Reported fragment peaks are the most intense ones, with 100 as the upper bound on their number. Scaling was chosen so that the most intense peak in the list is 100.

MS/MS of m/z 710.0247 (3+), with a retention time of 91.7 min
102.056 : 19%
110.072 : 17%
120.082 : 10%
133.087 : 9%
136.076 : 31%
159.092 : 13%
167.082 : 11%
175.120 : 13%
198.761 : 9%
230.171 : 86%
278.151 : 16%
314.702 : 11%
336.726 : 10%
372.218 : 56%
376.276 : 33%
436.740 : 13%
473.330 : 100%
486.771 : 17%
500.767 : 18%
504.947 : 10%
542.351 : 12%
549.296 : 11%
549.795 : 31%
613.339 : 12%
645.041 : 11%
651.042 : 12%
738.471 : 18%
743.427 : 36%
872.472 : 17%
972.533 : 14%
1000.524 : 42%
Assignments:
376.276,y1
473.330,y2
314.702,b3++
743.427,b4
372.218,b4++
872.472,b5
436.740,b5++
1000.524,b6
500.767,b6++
549.296,b7++
542.351,y3-H3PO4
972.533,a6
102.056,immonium E
230.171,intact tag
Possible sequences:
  (+229.16)-RLEDEQPPT(+79.97)LS(+79.97)PK(+229.16), probability 0.99
Modified residues: a TMT 6/10/11-plex tag on the N-terminus, phosphorylation on T9, phosphorylation on S11 and a TMT 6/10/11-plex tag on K13
Calculated mass: 2127.0420 Da
Protein: Calcium-activated potassium channel subunit alpha-1 (Kcnma1, Q08460)
Species: Mus musculus

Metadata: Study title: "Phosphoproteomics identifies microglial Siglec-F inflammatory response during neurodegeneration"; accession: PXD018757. The sample was prepared from Mus musculus. Proteins were digested with trypsin. Fragmented using HCD.